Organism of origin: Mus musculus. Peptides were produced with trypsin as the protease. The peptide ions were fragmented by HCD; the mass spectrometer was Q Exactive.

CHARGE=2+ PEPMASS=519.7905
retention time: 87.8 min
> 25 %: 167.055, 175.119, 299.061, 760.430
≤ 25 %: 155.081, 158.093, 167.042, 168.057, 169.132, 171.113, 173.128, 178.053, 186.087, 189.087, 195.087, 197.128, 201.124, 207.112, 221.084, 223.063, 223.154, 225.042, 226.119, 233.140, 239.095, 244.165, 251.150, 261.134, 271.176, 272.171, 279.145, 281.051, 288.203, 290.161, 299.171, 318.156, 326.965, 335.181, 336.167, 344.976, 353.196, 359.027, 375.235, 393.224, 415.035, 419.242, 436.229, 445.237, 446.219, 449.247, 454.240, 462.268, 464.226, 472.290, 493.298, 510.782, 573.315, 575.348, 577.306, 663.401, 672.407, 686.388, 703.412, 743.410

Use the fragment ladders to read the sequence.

The precursor m/z of 519.7905 at charge 2+ translates to a neutral mass of 1037.566 Da.

y ions in order from the C-terminus, measured from water plus a proton (19.018):
y1 175.119: +156.101 = R
y2 288.203: +113.084 = L/I
y3 375.235: +87.032 = S
y4 462.268: +87.033 = S
y5 575.348: +113.080 = L/I
y6 703.412: +128.064 = Q
y7 760.430: +57.018 = G
From the last y ion to the intact peptide (MH+): 278.14 = an unread stretch

b ladder, read from the N-terminal end, beginning with a proton (1.007):
b 279.145: +278.138 = an unread stretch
b 336.167: +57.022 = G
b 464.226: +128.059 = Q
b 577.306: +113.080 = L/I

Combined: [278.138 Da]GQLSSLR. These steps give only the mass of each gap. Each L may be isoleucine.

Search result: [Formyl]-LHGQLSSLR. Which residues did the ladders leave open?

278.138 Da is [Formyl]-LH, whose residues add up to 278.138.
Whole peptide: calculated 1037.562 Da, measured 1037.566.

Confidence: probable
Fragment assignments: y1-17 (158.093), internal LS-28 (173.128), y1 (175.119), internal GQ (186.087), internal HG (195.087), internal LS (201.124), a2 (251.150), b2-18 (261.134), y2-17 (271.176), b2 (279.145), y2 (288.203), internal GQL (299.171), b3-18 (318.156), b3 (336.167), y3 (375.235), a4 (436.229), y4-17 (445.237), b4-18 (446.219), y8(2+) (449.247), y4 (462.268), b4 (464.226), precursor-18(2+) (510.782), y5 (575.348), b5 (577.306), y6-17 (686.388), y6 (703.412), y7-17 (743.410), y7 (760.430)